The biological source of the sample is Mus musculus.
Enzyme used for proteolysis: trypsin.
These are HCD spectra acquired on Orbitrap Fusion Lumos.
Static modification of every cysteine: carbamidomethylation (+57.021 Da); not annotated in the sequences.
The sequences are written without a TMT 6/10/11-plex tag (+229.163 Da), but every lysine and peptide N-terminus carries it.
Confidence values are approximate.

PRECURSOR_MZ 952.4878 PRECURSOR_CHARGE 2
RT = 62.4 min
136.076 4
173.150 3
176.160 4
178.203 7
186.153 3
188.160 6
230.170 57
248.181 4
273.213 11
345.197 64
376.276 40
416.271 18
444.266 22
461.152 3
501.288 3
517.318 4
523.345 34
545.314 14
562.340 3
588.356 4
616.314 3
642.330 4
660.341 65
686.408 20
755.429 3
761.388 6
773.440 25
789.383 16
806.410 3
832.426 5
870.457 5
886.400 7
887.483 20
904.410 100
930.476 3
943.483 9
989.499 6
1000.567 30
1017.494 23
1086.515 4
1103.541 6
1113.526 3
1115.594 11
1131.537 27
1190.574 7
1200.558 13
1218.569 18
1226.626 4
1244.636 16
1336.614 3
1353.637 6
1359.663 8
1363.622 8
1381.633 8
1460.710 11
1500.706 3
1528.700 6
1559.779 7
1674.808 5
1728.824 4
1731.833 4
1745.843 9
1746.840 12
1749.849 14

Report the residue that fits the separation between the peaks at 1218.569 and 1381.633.
Difference 163.064, in line with tyrosine (Y) (residue mass 163.063).

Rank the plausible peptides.
DVTDEDLNSYFK
ID confidence: 99%

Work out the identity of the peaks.
136.076 Y immonium, 230.170 tag ion, 345.197 b_1, 376.276 y_1, 416.271 a_2, 444.266 b_2, 461.152 int TDED, 517.318 a_3, 523.345 y_2, 545.314 b_3, 642.330 b_4-H2O, 660.341 b_4, 686.408 y_3, 755.429 y_4-H2O, 761.388 a_5, 773.440 y_4, 789.383 b_5, 870.457 y_5-NH3, 886.400 b_6-H2O, 887.483 y_5, 904.410 b_6, 943.483 p-H2O^2, 989.499 a_7, 1000.567 y_6, 1017.494 b_7, 1103.541 a_8, 1113.526 b_8-H2O, 1115.594 y_7, 1131.537 b_8, 1190.574 a_9, 1200.558 b_9-H2O, 1218.569 b_9, 1226.626 y_8-H2O, 1244.636 y_8, 1353.637 a_10, 1359.663 y_9, 1363.622 b_10-H2O, 1381.633 b_10, 1460.710 y_10, 1500.706 a_11, 1528.700 b_11, 1559.779 y_11

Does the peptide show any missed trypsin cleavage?
Missed sites: 0.

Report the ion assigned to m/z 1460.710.
Identity of m/z 1460.710: y_10 - the last 10 residues (TDEDLNSYFK), charge 1+.

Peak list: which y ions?
y1, y2, y3, y4, y5, y6, y7, y8, y9, y10 and y11.

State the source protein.
3-hydroxyisobutyryl-CoA hydrolase, mitochondrial (Hibch, Q8QZS1), residues 365 to 376.